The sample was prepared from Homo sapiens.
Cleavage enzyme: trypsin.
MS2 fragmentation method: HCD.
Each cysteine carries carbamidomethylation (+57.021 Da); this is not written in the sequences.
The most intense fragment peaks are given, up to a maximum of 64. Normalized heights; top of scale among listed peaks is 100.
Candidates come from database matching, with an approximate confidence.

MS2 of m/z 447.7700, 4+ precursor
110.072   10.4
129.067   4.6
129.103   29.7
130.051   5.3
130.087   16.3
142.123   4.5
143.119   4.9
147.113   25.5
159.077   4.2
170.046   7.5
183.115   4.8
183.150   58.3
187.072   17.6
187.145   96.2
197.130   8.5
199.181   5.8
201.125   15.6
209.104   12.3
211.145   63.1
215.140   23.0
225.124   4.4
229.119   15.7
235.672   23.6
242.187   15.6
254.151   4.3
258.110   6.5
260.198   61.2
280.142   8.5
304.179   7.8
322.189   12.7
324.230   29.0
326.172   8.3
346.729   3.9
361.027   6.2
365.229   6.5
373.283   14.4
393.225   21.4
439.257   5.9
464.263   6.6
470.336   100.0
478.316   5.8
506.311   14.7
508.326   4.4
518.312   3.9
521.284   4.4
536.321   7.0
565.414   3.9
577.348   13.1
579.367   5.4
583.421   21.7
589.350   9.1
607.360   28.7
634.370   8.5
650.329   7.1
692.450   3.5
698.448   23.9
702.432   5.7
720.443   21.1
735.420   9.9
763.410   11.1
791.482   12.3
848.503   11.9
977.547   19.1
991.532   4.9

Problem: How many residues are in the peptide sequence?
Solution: Number of residues: 17.

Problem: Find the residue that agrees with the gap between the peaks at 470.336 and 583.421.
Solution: The gap is 113.085, which matches leucine or isoleucine (L/I), residue mass 113.084.

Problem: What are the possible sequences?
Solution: TLLAHAIAGELDLPILK (confidence 90%)

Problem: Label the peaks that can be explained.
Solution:
- imm(H), 110.07
- int. AG, 129.07
- y1-H2O+, 129.10
- y1-NH3+, 130.09
- y1+, 147.11
- int. GE-CO, 159.08
- int. LP-CO, 183.15
- int. GE, 187.07
- y3++, 187.15
- b2-H2O+, 197.13
- int. LD-CO, 201.13
- int. AH, 209.10
- int. LP, 211.15
- b2+, 215.14
- int. LD, 229.12
- y4++, 235.67
- y2-H2O+, 242.19
- int. AGE, 258.11
- y2+, 260.20
- int. AHA, 280.14
- int. LAH, 322.19
- int. LPI, 324.23
- int. DLP, 326.17
- y3+, 373.28
- int. LAHA, 393.23
- int. LDLP, 439.26
- y4+, 470.34
- a5+, 508.33
- b5-H2O+, 518.31
- b5+, 536.32
- a6+, 579.37
- y5+, 583.42
- b6-H2O+, 589.35
- b6+, 607.36
- a7+, 692.45
- y6+, 698.45
- b7-H2O+, 702.43
- b7+, 720.44
- b8+, 791.48
- b9+, 848.50
- b10+, 977.55